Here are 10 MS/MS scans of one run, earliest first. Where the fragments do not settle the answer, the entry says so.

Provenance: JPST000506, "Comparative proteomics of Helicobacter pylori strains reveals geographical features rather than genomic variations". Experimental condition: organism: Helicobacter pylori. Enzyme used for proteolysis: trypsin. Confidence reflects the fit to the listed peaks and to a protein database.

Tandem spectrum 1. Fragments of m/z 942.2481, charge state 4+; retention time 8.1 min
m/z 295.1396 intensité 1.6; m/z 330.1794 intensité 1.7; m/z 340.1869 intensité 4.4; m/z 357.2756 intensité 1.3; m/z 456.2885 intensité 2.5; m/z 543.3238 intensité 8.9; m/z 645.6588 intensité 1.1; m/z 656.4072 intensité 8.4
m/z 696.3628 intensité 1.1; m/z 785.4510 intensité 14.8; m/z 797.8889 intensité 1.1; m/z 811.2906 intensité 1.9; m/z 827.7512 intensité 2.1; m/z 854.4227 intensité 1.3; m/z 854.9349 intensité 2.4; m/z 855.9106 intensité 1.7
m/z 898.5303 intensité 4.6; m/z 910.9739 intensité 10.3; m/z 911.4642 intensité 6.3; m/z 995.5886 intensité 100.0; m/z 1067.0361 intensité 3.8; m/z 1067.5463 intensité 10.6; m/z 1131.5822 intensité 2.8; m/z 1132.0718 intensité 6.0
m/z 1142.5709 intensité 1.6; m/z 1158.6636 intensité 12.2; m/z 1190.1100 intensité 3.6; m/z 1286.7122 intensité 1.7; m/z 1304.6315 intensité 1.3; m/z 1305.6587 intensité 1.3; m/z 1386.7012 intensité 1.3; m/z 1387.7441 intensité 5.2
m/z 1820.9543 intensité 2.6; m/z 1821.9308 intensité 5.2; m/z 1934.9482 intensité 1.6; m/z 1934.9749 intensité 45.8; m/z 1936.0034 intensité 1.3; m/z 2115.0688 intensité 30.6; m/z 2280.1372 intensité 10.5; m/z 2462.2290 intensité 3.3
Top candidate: [Carbamidomethyl]-LLAEAFDHFVEHQLINPTFVTQYPIEISPLAR
Probability correct: 0.10
Lower-ranked matches: LLAEAFDH[Carbamidomethyl]FVEHQLINPTFVTQYPIEISPLAR, probability 0.10; LLAEAFDHFVEH[Carbamidomethyl]QLINPTFVTQYPIEISPLAR, probability 0.10
The doubt is over which residue is modified.
Fragment annotation for the leading candidate: PIE internal = 340.19; y4 = 456.29; y5 = 543.32; b16 3+ = 645.66; y6 = 656.41; y7 = 785.45; b13 2+ = 797.89; b14 2+ = 854.42; y8 = 898.53; b15 2+ = 910.97; y9 = 995.59; b18 2+ = 1067.04; b19-H2O 2+ = 1131.58; b19-NH3 2+ = 1132.07; y10 = 1158.66; b20 2+ = 1190.11; y11 = 1286.71; y12 = 1387.74; b15 = 1820.95; b16 = 1934.97; b18-H2O = 2115.07; b19 = 2280.14; b21-H2O = 2462.23

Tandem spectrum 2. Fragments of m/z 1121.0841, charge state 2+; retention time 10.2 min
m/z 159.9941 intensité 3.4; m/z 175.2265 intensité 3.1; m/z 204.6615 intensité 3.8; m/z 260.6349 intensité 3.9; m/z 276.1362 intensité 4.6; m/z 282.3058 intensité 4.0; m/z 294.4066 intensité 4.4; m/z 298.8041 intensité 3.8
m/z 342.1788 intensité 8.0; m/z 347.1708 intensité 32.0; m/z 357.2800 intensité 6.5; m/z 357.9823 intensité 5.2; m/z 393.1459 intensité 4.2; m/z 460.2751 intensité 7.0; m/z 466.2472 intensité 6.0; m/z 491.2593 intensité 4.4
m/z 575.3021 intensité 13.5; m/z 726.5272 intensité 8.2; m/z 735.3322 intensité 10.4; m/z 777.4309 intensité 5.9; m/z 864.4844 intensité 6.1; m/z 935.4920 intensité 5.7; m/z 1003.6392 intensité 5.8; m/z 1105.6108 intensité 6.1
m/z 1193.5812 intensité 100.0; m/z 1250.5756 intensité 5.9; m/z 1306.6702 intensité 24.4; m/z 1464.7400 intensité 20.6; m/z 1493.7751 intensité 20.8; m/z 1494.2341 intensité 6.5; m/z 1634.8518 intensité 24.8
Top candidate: AFQFLGLSALPTFIC[Carbamidomethyl]N[Deamidated]DVVK
Probability correct: 0.90
Fragment annotation: FQ internal = 276.14; b3 = 347.17; y4 = 460.28; y5 = 575.30; y6 = 735.33; b7 = 777.43; b9 = 935.49; y10 = 1193.58; y11 = 1306.67; y13 = 1464.74; y15 = 1634.85

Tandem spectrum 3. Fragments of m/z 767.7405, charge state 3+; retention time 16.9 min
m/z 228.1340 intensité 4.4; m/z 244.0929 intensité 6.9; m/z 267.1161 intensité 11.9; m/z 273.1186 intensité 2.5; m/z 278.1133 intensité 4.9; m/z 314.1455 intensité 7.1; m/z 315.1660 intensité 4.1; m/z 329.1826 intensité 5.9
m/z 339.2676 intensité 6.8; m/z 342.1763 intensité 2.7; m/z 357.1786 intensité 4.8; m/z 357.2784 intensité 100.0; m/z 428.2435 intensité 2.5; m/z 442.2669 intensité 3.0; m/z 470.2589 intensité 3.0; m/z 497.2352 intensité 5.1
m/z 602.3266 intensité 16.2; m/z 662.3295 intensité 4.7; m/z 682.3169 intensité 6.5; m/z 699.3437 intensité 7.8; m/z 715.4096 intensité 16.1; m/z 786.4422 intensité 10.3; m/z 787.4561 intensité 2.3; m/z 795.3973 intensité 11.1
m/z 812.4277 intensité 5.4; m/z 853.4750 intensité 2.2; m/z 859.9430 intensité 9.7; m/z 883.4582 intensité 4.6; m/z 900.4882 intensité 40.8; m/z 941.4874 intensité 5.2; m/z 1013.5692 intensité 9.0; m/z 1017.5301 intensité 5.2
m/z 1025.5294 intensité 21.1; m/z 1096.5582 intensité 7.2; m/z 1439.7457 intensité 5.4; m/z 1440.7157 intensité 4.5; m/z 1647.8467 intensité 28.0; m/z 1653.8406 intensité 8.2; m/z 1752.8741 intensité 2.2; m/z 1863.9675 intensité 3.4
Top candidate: GGEILIAPSDAFLELISH[Carbamidomethyl]YAK
Probability correct: 0.35
Fragment annotation: b3 = 244.09; a4 = 329.18; b4 = 357.18; a5 = 442.27; b5 = 470.26; y5 = 662.33; y15 2+ = 859.94; y8 = 1017.53; y14 = 1647.85

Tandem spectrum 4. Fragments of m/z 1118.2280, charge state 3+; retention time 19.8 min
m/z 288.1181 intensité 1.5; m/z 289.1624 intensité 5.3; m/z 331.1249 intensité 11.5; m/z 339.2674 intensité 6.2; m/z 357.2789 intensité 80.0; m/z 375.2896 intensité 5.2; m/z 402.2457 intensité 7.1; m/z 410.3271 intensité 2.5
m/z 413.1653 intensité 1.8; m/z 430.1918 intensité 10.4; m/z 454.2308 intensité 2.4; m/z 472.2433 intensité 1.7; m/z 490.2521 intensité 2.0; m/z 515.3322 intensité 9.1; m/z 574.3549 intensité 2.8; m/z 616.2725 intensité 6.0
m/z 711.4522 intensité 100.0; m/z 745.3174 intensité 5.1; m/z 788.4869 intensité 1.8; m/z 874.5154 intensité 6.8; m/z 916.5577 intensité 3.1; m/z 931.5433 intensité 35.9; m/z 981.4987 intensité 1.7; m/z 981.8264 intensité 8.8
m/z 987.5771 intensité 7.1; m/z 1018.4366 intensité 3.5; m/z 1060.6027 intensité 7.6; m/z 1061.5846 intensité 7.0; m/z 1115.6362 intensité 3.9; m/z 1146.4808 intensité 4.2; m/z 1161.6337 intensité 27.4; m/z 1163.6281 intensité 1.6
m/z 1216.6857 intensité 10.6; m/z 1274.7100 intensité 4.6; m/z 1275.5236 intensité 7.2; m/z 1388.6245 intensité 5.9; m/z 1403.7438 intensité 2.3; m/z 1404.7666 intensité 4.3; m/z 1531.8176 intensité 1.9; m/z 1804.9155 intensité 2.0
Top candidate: RM[Oxidation]IEQKSNEVWEC[Carbamidomethyl]LQEITEGYPVLLNR via the M+2 peak
Probability correct: 0.85
Protein: Bifunctional DNA-directed RNA polymerase subunit beta-beta' (rpoBC, O25806)
Organism: Helicobacter pylori
Fragment annotation: TEG internal = 288.12; y2 = 289.16; SNE internal = 331.12; y3 = 402.25; SNEV internal = 430.19; QEIT internal = 472.24; y4 = 515.33; y6 = 711.45; y7 = 874.52; y8 = 931.54; y10 = 1161.63; y11 = 1274.71; y12 = 1403.74; y13 = 1531.82; y15 = 1804.92

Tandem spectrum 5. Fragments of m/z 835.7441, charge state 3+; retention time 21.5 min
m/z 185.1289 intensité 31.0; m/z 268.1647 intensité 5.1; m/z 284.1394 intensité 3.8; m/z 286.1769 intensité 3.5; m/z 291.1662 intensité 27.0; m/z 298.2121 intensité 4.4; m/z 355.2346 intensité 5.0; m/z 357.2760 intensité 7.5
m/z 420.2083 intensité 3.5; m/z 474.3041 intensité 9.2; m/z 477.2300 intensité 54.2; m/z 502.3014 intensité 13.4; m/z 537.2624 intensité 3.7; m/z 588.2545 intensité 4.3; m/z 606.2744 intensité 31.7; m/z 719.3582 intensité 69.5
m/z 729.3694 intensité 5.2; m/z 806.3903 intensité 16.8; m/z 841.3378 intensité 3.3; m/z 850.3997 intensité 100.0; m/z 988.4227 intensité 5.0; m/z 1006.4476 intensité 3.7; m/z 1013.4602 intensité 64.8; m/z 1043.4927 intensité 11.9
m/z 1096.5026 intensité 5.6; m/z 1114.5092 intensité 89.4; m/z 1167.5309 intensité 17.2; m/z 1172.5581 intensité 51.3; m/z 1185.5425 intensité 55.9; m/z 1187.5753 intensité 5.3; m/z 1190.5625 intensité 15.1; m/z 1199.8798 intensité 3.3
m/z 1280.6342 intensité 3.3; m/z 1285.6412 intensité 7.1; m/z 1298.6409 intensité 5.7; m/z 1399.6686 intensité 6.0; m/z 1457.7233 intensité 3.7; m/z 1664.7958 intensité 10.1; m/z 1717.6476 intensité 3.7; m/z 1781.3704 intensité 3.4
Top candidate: ALIGFC[Carbamidomethyl]GSPW[Oxidation]TLATYMIEGEGSK via the M+1 peak
Probability correct: 0.80
Lower-ranked matches: ALIGFC[Carbamidomethyl]GSP[Oxidation]WTLATYMIEGEGSK via the M+1 peak, probability 0.10
The doubt is over which residue is modified.
Protein: Uroporphyrinogen decarboxylase (hemE, O25325)
Organism: Helicobacter pylori
Fragment annotation for the leading candidate: b2 = 185.13; TLA-H2O internal = 268.16; TLA internal = 286.18; y3 = 291.17; b3 = 298.21; b4 = 355.23; y4 = 420.21; a5 = 474.30; y5 = 477.23; b5 = 502.30; y6-H2O = 588.25; y6 = 606.27; b7 = 719.36; b8 = 806.39; y8 = 850.40; y9 = 1013.46; y10-H2O = 1096.50; y10 = 1114.51; y11-H2O = 1167.53; y11 = 1185.54; y12-H2O = 1280.63; y12 = 1298.64; y13 = 1399.67

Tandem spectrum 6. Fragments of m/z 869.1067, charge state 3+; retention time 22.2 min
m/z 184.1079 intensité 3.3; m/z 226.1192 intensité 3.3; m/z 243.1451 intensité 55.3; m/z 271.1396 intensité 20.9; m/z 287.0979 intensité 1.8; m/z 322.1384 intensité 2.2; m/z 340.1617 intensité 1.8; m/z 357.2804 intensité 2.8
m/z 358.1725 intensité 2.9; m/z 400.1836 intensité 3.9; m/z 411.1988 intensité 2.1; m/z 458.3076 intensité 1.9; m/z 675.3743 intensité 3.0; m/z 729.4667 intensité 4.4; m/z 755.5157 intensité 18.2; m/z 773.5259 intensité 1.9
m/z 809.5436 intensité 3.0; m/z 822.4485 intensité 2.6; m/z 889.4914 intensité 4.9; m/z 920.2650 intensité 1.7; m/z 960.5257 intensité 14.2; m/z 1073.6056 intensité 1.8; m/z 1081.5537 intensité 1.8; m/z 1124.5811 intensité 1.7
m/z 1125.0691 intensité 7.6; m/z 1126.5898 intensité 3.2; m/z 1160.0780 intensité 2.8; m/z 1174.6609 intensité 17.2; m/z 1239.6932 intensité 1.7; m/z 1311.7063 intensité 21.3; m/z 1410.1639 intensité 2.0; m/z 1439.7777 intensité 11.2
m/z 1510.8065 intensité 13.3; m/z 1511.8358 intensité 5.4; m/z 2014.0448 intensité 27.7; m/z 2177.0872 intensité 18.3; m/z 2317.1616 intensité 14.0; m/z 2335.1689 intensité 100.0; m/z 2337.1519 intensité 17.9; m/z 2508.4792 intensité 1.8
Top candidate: [Carbamidomethyl]-NVSAYSTESVAQHTLAC[Carbamidomethyl]ALSLLGR
Probability correct: 0.70
Fragment annotation: a2 = 243.15; b2 = 271.14; SAY internal = 322.14; b3-H2O = 340.16; b3 = 358.17; b4-H2O = 411.20; y4 = 458.31; y7 = 729.47; y8 = 889.49; y9 = 960.53; y10 = 1073.61; y21 2+ = 1124.58; y11 = 1174.66; y12 = 1311.71; y13 = 1439.78; y14 = 1510.81; y19 = 2014.04; y20 = 2177.09; y22-H2O = 2317.16; y22 = 2335.17

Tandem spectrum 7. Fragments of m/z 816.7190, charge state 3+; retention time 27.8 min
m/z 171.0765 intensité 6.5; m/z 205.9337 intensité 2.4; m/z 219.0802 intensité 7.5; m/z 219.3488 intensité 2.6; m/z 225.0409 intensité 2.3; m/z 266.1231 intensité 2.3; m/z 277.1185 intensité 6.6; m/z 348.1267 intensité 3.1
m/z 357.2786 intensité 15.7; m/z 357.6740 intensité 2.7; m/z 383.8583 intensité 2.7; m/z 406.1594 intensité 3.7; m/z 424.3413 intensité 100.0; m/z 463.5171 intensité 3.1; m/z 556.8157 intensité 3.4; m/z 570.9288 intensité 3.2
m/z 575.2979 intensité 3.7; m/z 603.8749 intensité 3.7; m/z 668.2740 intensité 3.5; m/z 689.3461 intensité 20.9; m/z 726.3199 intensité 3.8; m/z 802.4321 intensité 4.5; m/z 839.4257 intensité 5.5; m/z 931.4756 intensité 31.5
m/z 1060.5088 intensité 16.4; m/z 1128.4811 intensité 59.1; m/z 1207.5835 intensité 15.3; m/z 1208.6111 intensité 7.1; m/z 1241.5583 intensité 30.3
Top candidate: DMTIAH[Carbamidomethyl]LC[Carbamidomethyl]EIFEEINEDALK
Probability correct: 0.30
Lower-ranked matches: [Carbamidomethyl]-DMTIAHLC[Carbamidomethyl]EIFEEINEDALK, probability 0.05
The doubt is over which residue is modified.
Fragment annotation for the leading candidate: a2 = 219.08; AH[Carbamidomethyl] internal = 266.12; FE internal = 277.12; b3 = 348.13; FEE internal = 406.16; y5 = 575.30; y6 = 689.35; b6 = 726.32; y7 = 802.43; y8 = 931.48; y9 = 1060.51; b9 = 1128.48; y10 = 1207.58; b10 = 1241.56

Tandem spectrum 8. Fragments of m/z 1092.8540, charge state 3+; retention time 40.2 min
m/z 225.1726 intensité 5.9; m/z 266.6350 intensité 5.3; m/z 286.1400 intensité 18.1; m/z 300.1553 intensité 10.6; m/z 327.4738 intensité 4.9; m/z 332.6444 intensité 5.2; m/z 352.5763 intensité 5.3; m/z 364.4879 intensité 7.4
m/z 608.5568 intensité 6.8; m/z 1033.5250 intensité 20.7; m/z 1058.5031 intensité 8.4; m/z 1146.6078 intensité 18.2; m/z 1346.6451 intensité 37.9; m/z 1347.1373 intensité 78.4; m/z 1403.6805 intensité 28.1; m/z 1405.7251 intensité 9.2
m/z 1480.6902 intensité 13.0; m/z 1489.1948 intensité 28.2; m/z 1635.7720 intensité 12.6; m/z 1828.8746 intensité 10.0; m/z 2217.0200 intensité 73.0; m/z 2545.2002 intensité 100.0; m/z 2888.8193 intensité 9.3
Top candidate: unassigned

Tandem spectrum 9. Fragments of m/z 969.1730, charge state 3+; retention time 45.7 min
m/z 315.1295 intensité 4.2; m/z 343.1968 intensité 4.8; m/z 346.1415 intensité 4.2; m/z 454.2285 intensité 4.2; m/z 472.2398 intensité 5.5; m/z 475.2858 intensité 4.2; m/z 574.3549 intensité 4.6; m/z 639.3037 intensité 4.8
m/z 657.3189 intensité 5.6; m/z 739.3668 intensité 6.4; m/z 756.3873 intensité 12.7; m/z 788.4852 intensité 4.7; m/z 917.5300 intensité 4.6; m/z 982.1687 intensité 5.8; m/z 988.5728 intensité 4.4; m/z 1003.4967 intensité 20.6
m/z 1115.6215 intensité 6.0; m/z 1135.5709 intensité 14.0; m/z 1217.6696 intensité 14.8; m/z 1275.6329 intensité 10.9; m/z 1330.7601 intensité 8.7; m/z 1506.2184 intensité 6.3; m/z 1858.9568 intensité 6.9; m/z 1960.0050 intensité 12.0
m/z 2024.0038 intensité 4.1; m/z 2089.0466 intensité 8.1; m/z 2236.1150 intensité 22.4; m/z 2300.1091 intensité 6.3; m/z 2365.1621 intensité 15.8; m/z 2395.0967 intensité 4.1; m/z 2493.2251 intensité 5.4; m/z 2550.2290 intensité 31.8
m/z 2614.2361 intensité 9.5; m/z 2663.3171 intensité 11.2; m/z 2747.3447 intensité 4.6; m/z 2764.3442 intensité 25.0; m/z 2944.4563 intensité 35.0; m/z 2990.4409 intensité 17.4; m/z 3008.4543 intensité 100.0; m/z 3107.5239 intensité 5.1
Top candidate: TTTSVIDTTNDAQNLLTQAQ[Deamidated]TIVNTLK
Probability correct: 0.90
Fragment annotation: b5-H2O = 472.24; y4 = 475.29; y5 = 574.35; y7 = 788.49; y8 = 917.53; y9 = 988.57; y11 = 1217.67; y12 = 1330.76

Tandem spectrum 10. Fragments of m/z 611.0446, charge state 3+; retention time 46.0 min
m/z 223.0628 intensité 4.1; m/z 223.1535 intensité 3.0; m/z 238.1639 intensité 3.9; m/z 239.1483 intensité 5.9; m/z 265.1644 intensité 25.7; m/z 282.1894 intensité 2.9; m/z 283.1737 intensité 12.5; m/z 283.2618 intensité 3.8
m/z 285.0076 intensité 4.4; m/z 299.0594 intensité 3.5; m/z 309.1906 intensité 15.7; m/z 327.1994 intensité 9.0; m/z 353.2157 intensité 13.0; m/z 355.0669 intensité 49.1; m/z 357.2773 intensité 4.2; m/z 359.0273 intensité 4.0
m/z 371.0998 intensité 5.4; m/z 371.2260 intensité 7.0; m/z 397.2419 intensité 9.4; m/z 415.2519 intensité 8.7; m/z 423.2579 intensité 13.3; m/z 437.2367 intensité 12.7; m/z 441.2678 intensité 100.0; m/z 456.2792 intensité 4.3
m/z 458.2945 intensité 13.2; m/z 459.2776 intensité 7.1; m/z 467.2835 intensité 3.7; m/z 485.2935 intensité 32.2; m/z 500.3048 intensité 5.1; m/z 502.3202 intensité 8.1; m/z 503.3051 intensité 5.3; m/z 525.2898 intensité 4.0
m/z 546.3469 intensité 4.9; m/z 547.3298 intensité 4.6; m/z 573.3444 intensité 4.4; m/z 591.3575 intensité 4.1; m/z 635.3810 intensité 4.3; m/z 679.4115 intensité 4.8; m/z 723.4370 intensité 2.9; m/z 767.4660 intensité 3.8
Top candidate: ALLSQKPH[Carbamidomethyl]LKLIGIDK
Probability correct: 0.15
Lower-ranked matches: [Carbamidomethyl]-ALLSQKPHLKLIGIDK, probability 0.10; ALLSQKPHLK[Carbamidomethyl]LIGIDK, probability 0.05
The doubt is over which residue is modified.
Fragment annotation for the leading candidate: y9 2+ = 547.33; b11-NH3 2+ = 635.38; y13 2+ = 767.47